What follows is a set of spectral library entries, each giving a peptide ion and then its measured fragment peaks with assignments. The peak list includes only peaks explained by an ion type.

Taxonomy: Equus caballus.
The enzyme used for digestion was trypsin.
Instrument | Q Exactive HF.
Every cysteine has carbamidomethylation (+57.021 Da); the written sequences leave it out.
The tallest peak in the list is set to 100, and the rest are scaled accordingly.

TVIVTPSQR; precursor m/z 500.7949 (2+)
158.093	2	y1-NH3
173.129	100	a2
175.119	16	y1
183.113	2	b2-H2O
185.165	18	internal-VI-CO
201.124	55	b2
213.160	12	internal-VI
286.152	3	y2-NH3
303.179	2	y2
313.152	2	internal-PSQ
314.207	10	b3
373.183	2	y3-NH3
390.210	2	y3
470.239	12	y4-NH3
487.263	28	y4
588.311	41	y5
669.369	2	y6-H2O
687.380	38	y6
800.464	53	y7
How sure: 0.99

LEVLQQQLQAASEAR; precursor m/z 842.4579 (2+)
175.119	14	y1
214.155	18	internal-LQ-CO
215.140	16	a2
242.150	17	internal-LQ
243.134	100	b2
246.156	23	y2
342.202	65	b3
604.306	21	y6
732.367	42	y7
973.505	25	y9
1101.557	17	y10
How sure: 0.99

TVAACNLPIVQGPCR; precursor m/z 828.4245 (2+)
133.044	6	imm(C(cam))
173.129	46	a2
175.120	16	y1
201.124	36	b2
211.145	5	internal-LP
232.076	4	internal-AC
272.162	19	b3
275.082	7	internal-CN
343.198	4	b4
388.165	4	internal-CNL
489.224	18	y4
617.285	8	y5
716.353	14	y6
926.491	100	y8
1039.571	17	b10
1153.618	8	y10
1313.643	12	y11
How sure: 0.99

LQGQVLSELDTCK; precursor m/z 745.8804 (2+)
130.087	36	y1-NH3
133.043	69	imm(C(cam))
147.113	37	y1
225.124	18	b2-NH3
242.151	100	b2
299.171	18	b3
408.192	24	y3
523.218	25	y4
636.304	32	y5
852.375	61	y7
965.464	37	y8
1249.609	35	y11
How sure: 0.99

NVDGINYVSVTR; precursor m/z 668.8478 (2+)
136.076	85	imm(Y)
157.108	3	y1-H2O
158.093	6	y1-NH3
169.097	18	internal-VS-H2O
175.119	16	y1
186.124	100	a2
187.108	3	internal-VS
197.092	5	b2-NH3
214.119	25	b2
259.141	5	y2-NH3
272.125	3	internal-VDG
276.167	13	y2
278.114	3	internal-NY
286.139	3	internal-DGI
368.158	3	b4-H2O
375.236	3	y3
386.167	4	b4
462.268	18	y4
561.338	23	y5
724.397	15	y6
821.412	3	y7-NH3
838.441	45	y7
951.525	4	y8
991.526	3	y9-NH3
1008.550	35	y9
1106.558	3	y10-NH3
1123.578	61	y10
How sure: 0.99